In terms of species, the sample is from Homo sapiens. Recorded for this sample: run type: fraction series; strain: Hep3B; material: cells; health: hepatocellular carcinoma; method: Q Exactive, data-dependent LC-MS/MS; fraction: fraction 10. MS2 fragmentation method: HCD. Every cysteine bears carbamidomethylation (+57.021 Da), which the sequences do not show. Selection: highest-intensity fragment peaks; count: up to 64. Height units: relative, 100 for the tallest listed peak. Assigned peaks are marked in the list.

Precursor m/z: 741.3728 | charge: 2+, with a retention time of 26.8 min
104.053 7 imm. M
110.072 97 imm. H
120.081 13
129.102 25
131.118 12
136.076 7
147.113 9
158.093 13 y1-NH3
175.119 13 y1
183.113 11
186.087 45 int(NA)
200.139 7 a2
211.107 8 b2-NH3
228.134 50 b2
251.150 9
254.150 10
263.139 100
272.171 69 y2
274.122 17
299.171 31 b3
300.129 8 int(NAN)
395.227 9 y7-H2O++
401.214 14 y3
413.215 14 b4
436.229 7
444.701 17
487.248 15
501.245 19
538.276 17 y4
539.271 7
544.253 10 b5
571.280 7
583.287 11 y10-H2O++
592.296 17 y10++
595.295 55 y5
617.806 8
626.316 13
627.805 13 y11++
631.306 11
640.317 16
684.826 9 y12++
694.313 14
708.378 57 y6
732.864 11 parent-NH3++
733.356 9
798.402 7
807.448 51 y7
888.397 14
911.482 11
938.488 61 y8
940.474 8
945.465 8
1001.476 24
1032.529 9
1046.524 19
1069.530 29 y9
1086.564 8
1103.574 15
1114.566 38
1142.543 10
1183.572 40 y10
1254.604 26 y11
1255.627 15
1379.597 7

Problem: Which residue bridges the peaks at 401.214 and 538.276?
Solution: Observed 137.062, residue mass 137.059, matched to histidine (H).

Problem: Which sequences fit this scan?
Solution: INANMMVLGHEPR (prob. 99%)

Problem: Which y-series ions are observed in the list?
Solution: y1, y2, y3, y4, y5, y6, y7, y8, y9, y10, y11 and y12.